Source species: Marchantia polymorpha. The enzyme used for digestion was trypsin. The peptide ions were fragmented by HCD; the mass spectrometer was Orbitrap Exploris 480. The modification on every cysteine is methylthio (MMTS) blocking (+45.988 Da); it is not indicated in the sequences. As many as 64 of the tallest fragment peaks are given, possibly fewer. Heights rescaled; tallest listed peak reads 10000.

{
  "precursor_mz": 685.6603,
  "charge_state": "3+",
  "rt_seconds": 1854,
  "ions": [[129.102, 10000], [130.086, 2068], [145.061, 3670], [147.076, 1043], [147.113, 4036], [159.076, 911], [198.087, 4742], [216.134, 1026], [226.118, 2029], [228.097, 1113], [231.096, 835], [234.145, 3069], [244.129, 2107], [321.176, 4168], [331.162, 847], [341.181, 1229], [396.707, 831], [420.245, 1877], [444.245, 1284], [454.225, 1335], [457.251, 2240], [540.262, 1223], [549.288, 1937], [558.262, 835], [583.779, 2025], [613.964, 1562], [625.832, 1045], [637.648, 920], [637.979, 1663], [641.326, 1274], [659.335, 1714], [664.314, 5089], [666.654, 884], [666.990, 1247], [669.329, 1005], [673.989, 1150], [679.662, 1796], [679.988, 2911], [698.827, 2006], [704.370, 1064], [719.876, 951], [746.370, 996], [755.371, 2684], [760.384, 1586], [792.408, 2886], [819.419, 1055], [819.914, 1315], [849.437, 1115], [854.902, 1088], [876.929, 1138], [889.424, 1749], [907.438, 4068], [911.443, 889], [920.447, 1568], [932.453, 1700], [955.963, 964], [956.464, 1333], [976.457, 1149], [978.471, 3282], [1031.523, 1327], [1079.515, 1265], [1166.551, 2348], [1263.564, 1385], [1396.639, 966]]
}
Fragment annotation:
147.113,y1+
234.145,y2+
321.176,y3+
420.245,y4+
549.288,y5+
664.314,y6+
792.408,y7+
396.707,y7++
907.438,y8+
454.225,y8++
978.471,y9+
1079.515,y10+
540.262,y10++
1166.551,y11+
583.779,y11++
1396.639,y13+
698.827,y13++
755.371,y14++
819.419,y15++
876.929,y16++
920.447,y17++
613.964,y17+++
955.963,y18++
637.648,y18+++
666.654,y19+++
145.061,b2+
659.335,b7+
760.384,b8+
889.424,b9+
976.457,b10+
1263.564,b13+
129.102,y1-H2O+
130.086,y1-NH3+
216.134,y2-H2O+
911.443,y17-H2O++
198.087,b3-H2O+
641.326,b7-H2O+
679.662,p-H2O+++
679.988,p-NH3+++
159.076,internal-SA
231.096,internal-TE
244.129,internal-DK
331.162,internal-SDK
444.245,internal-SDKL
637.979,y18+++ isotope
666.990,y19+++ isotope
819.914,y15++ isotope
956.464,y18++ isotope
Candidate: GSASDKLTESTADKDEVSSK (secure, 99%)
PTMs: none | Chemical formula: C82H139N23O38 | Precursor error: -2.9 ppm | Matched intensity: 83% | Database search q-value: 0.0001 | Observed mass: 2053.959 Da | Order not fixed by the main ion series: none